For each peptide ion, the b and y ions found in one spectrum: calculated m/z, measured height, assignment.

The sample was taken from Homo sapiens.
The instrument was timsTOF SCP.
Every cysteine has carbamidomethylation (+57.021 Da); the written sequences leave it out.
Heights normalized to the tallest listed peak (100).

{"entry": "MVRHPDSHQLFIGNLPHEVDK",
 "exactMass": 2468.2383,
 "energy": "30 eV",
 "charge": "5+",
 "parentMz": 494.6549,
 "ions": [[387.217, 81.1, "b3"], [480.727, 100.0, "b8^2"], [490.251, 60.8, "y4"], [524.276, 35.7, "b4"], [544.756, 73.4, "b9^2"], [601.298, 83.2, "b10^2"], [627.310, 96.5, "y5"], [724.362, 82.5, "y6"], [736.356, 35.7, "b6"], [823.388, 72.0, "b7"], [823.936, 42.0, "y14^2"], [837.446, 54.5, "y7"], [951.489, 71.3, "y8"], [1008.511, 35.0, "y9"]]}

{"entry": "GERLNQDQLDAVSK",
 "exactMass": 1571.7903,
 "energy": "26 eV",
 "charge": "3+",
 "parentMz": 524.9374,
 "ions": [[234.145, 18.4, "y2"], [285.653, 25.9, "b5^2"], [316.684, 32.3, "y6^2"], [333.213, 13.1, "y3"], [343.172, 23.7, "b3"], [349.683, 30.4, "b6^2"], [380.714, 19.2, "y7^2"], [404.250, 65.1, "y4"], [407.196, 40.6, "b7^2"], [438.227, 15.1, "y8^2"], [456.257, 36.9, "b4"], [471.225, 17.8, "b8^2"], [502.256, 20.9, "y9^2"], [519.277, 77.4, "y5"], [527.767, 21.0, "b9^2"], [559.278, 17.6, "y10^2"], [570.299, 41.6, "b5"], [585.281, 2.0, "b10^2"], [632.361, 100.0, "y6"], [693.870, 13.4, "y12^2"], [698.358, 47.7, "b6"], [713.850, 15.7, "b13^2"], [758.392, 11.8, "y13^2"], [760.420, 33.0, "y7"], [813.385, 30.5, "b7"], [875.447, 36.3, "y8"], [941.444, 20.1, "b8"], [1003.505, 6.9, "y9"], [1240.592, 7.2, "b11"]]}

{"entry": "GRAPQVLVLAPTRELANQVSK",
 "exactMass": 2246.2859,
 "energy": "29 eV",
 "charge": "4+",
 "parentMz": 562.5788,
 "ions": [[234.145, 18.4, "y2"], [255.643, 21.3, "b5^2"], [285.167, 8.7, "b3"], [305.177, 28.7, "b6^2"], [323.680, 14.9, "y6^2"], [333.213, 13.1, "y3"], [361.719, 33.9, "b7^2"], [411.253, 35.1, "b8^2"], [461.272, 15.2, "y4"], [467.795, 18.5, "b9^2"], [503.314, 21.3, "b10^2"], [510.278, 70.8, "b5"], [573.317, 22.1, "y10^2"], [575.315, 16.2, "y5"], [609.347, 66.1, "b6"], [621.844, 30.8, "y11^2"], [646.352, 8.9, "y6"], [657.362, 42.5, "y12^2"], [713.904, 100.0, "y13^2"], [722.431, 27.9, "b7"], [759.436, 3.9, "y7"], [763.438, 93.0, "y14^2"], [819.981, 25.1, "y15^2"], [821.499, 17.1, "b8"], [869.515, 10.0, "y16^2"], [934.583, 8.4, "b9"], [1242.680, 3.6, "y11"]]}

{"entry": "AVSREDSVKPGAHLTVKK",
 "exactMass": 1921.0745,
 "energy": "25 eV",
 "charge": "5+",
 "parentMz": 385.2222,
 "ions": [[275.208, 58.0, "y2"], [329.661, 84.6, "b6^2"], [363.237, 5.3, "y6^2"], [373.177, 36.7, "b7^2"], [374.276, 37.9, "y3"], [475.324, 25.4, "y4"], [475.793, 94.1, "y9^2"], [563.796, 100.0, "b11^2"], [588.408, 46.1, "y5"], [667.844, 52.7, "b13^2"], [725.467, 30.8, "y6"], [745.348, 63.3, "b7"], [853.525, 32.0, "y8"]]}

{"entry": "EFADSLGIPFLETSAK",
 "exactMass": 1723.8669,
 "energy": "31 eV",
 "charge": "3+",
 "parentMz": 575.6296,
 "ions": [[305.182, 58.8, "y3"], [406.230, 70.6, "y4"], [446.742, 100.0, "y8^2"], [535.272, 63.4, "y5"], [550.214, 35.3, "b5"], [648.356, 81.1, "y6"], [720.320, 32.7, "b7"], [795.425, 54.2, "y7"], [892.477, 46.4, "y8"], [1062.583, 35.9, "y10"]]}

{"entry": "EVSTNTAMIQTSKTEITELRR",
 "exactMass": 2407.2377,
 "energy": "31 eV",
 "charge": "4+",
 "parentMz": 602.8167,
 "ions": [[316.150, 50.9, "b3"], [444.304, 76.6, "y3"], [509.288, 67.8, "y8^2"], [531.241, 100.0, "b5"], [573.336, 55.0, "y9^2"], [573.347, 75.4, "y4"], [616.852, 62.5, "y10^2"], [632.289, 31.6, "b6"], [667.375, 79.5, "y11^2"], [731.405, 51.5, "y12^2"], [787.478, 56.7, "y6"], [787.947, 62.0, "y13^2"], [853.467, 61.4, "y14^2"], [867.933, 59.1, "b16^2"], [888.985, 40.9, "y15^2"], [939.509, 74.3, "y16^2"], [996.531, 50.3, "y17^2"]]}

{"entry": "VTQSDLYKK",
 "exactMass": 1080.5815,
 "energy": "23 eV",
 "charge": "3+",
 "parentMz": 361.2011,
 "ions": [[275.208, 84.3, "y2"], [377.211, 100.0, "y6^2"], [438.271, 70.5, "y3"], [441.240, 49.7, "y7^2"], [491.764, 83.6, "y8^2"], [551.355, 83.0, "y4"], [666.382, 61.6, "y5"], [753.414, 60.4, "y6"], [881.473, 44.7, "y7"]]}